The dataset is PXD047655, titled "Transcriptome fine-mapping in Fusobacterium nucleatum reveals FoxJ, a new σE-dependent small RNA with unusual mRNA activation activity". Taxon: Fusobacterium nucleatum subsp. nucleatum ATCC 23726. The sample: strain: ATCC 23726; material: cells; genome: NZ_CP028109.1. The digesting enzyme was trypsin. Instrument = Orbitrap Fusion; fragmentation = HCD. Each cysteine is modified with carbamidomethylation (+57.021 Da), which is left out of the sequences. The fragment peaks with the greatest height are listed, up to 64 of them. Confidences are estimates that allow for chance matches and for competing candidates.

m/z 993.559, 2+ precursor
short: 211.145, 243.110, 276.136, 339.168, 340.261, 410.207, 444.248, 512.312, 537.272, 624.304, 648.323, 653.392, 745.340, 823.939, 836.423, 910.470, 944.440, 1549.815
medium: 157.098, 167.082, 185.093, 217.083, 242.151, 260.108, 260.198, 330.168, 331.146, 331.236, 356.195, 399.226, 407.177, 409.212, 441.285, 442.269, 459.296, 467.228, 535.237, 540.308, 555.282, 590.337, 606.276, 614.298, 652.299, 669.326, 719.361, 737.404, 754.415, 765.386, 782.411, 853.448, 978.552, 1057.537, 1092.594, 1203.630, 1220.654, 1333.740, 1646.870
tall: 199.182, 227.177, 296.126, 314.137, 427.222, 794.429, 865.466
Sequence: ILIPSEIQNLAGFMQAIK [99%]
Modifications: none | Molecular formula: C91H152N22O25S | Calculated monoisotopic mass: 1985.1020 Da | Bonds covered: 14 of 17 | Organism: Fusobacterium nucleatum
Peak labels: 157.098 = int PS-CO, 167.082 = int PS-H2O, 185.093 = int PS, 199.182 = a(2)+, 211.145 = int IP, 217.083 = int SE, 227.177 = b(2)+, 242.151 = int IQ, 243.110 = int QN, 260.108 = int MQ, 260.198 = y(2)+, 276.136 = int AGF, 296.126 = int PSE-H2O, 314.137 = int PSE, 330.168 = int SEI, 331.146 = int MQA, 331.236 = y(3)+, 340.261 = b(3)+, 356.195 = int IQN, 407.177 = int FMQ, 427.222 = int IPSE, 441.285 = y(4)-H2O+, 442.269 = y(4)-NH3+, 459.296 = y(4)+, 555.282 = int PSEIQ, 590.337 = y(5)+, 653.392 = b(6)+, 669.326 = int PSEIQN, 737.404 = y(6)+, 794.429 = y(7)+, 823.939 = y(15)++, 865.466 = y(8)+, 978.552 = y(9)+, 1092.594 = y(10)+, 1203.630 = y(11)-NH3+, 1220.654 = y(11)+, 1333.740 = y(12)+, 1549.815 = y(14)+, 1646.870 = y(15)+